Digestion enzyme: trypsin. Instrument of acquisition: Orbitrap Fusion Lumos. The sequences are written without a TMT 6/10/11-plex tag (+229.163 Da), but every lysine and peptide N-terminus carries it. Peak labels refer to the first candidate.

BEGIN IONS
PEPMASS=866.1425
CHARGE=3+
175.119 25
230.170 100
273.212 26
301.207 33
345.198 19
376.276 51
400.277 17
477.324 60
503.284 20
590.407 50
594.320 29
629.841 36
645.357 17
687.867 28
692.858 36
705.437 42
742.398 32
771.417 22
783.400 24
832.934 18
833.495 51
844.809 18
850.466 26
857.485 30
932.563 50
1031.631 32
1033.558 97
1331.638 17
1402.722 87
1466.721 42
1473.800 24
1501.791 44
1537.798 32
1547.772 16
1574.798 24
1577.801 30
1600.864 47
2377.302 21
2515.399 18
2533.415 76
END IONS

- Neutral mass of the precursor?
  Result 2595.406 Da; calc: (m/z − 1.00728) × 3.

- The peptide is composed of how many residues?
  18 amino acid residues.

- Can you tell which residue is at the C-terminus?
  Lysine, written K.

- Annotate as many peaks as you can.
  y1 376.276
y2 477.324
y3 590.407
y4 705.437
y5 833.495
y6 932.563
y7 1031.631
b1 345.198
b5 1033.558
b10 1466.721
b11^2 783.400
b12^2 832.934
b10-CH4SO 1402.722
b11-CH4SO 1501.791
b11-H2O 1547.772
b12-CH4SO 1600.864
p-CH4SO^3 844.809
intact tag 230.170

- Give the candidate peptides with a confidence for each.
  DSEKDM(+15.99)AAGSVVVQDITK
Match probability: 0.99

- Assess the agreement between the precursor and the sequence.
  Calculation gives m/z 866.1417, hence an error of +0.9 ppm.

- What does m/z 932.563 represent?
  For m/z 932.563, the assignment is y6: the last 6 residues (VQDITK), charge 1+.